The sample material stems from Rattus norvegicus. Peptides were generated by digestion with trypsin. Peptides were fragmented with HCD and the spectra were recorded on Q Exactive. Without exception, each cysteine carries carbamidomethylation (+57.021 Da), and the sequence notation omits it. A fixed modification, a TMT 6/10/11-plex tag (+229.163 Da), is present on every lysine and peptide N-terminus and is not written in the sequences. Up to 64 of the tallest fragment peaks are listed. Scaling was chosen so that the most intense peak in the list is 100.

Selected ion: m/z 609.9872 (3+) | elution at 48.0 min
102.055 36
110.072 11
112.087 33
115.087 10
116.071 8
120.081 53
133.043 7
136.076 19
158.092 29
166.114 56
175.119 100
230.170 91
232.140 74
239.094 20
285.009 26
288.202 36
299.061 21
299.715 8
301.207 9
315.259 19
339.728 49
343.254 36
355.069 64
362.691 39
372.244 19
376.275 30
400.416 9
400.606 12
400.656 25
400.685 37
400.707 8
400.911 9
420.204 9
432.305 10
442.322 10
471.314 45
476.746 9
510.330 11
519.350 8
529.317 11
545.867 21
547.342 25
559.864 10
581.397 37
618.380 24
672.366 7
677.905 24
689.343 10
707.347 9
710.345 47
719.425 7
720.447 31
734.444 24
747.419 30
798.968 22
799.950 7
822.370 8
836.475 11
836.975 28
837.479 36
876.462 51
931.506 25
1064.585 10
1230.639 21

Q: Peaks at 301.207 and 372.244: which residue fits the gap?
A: The spacing comes out at 71.037. That corresponds to alanine (A), residue mass 71.037.

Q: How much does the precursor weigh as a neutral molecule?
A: Subtract 1.00728 from the m/z and multiply the result by 3: 1826.940 Da.

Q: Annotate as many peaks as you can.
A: 175.12 y1, 230.17 tag ion, 166.11 y2^2+, 120.08 F immonium, 876.46 b6, 471.31 b3, 362.69 y5^2+, 102.06 E immonium, 112.09 R-NH3 immonium, 747.42 b5, 158.09 y1-NH3, 618.38 b4, 372.24 b2, 136.08 Y immonium, 420.20 y6^2+, 476.75 y7^2+, 707.35 y5-NH3, 301.21 b1, 822.37 y6-NH3, 719.43 a5

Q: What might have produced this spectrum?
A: AAVFEEIDTYERR (almost certain)

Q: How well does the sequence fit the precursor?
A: We calculate m/z 609.9861, so the error is +1.8 ppm.

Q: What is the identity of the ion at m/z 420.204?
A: Ion y6^2+ is the peak at m/z 420.204: the last 6 residues (DTYERR), charge 2+.

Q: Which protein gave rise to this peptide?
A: Enhancer of mRNA-decapping protein 3 (Edc3, F1M7Z1), residues 216 to 228.